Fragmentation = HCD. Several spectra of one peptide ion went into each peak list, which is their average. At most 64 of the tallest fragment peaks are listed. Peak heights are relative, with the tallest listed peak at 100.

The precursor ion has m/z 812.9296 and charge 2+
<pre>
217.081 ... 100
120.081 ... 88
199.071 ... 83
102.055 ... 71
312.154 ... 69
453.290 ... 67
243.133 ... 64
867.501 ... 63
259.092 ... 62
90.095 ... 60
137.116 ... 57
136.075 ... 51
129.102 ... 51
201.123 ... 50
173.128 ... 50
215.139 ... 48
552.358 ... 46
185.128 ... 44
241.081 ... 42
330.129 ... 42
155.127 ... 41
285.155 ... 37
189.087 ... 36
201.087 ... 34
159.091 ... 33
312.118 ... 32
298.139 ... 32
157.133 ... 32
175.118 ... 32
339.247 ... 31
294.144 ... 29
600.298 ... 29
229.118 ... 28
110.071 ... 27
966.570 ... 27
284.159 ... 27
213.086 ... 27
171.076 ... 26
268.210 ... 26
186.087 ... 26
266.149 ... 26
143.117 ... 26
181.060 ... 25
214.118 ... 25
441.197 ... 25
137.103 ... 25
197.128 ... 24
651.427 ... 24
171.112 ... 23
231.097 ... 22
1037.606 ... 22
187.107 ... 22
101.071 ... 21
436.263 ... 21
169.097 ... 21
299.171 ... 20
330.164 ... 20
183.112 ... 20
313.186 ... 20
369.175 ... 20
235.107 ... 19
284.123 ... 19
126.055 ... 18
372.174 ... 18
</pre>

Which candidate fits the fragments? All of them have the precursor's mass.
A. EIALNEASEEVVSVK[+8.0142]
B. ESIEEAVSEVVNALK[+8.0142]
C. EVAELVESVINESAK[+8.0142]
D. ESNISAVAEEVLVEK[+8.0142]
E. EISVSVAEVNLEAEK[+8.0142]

Chosen: B (ESIEEAVSEVVNALK[+8.0142]). Matching b and y ions: 2 for A, 11 for B, 3 for C, 3 for D and 4 for E.

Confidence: 0.99
Ions assigned:
102.06 → a(1)+
137.12 → y(1)-H2O+
155.13 → y(1)+
189.09 → a(2)+
199.07 → b(2)-H2O+
217.08 → b(2)+
268.21 → y(2)+
285.16 → int. VNA
299.17 → int. NAL
312.12 → int. EEA-H2O
312.15 → b(3)-H2O+
313.19 → int. VVN
330.13 → int. EEA
330.16 → b(3)+
339.25 → y(3)+
372.17 → int. IEE
436.26 → y(4)-NH3+
441.20 → b(4)-H2O+
453.29 → y(4)+
552.36 → y(5)+
651.43 → y(6)+
867.50 → y(8)+
966.57 → y(9)+
1037.61 → y(10)+